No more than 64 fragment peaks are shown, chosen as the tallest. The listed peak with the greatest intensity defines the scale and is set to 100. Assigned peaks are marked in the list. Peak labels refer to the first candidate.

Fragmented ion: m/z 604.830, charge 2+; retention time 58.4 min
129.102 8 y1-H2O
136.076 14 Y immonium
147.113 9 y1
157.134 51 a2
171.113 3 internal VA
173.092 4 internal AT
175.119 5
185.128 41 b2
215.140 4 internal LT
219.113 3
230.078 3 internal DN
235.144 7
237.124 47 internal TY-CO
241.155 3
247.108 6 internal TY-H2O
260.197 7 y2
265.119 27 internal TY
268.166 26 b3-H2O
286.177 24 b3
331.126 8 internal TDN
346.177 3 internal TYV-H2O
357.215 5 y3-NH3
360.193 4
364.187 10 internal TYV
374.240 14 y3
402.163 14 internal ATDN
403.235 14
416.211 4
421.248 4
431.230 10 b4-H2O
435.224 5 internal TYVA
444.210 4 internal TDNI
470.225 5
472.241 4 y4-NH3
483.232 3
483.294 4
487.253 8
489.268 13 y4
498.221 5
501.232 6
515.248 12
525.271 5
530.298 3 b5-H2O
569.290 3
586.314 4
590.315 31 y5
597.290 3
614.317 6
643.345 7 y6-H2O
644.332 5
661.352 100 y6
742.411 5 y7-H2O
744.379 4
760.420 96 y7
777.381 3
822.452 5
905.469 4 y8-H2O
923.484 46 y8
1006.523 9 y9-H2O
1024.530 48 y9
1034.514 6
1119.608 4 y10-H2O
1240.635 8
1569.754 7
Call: ALTYVATDNIK [99%]
Modifications: none; Chemical formula: C54H89N13O18; Calculated mass: 1207.6449 Da; Matched intensity: 83%; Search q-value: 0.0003; Neutral mass: 1207.645 Da; Specificity: one end was not made by the enzyme; Residues whose order the peaks leave open: A1-L2

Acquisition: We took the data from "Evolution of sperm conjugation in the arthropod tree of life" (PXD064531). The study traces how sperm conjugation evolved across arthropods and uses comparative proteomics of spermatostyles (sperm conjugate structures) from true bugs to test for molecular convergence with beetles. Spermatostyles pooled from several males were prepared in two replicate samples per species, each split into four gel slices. The peptides come from proteins digested with trypsin. Spectrometer: Orbitrap Fusion Lumos.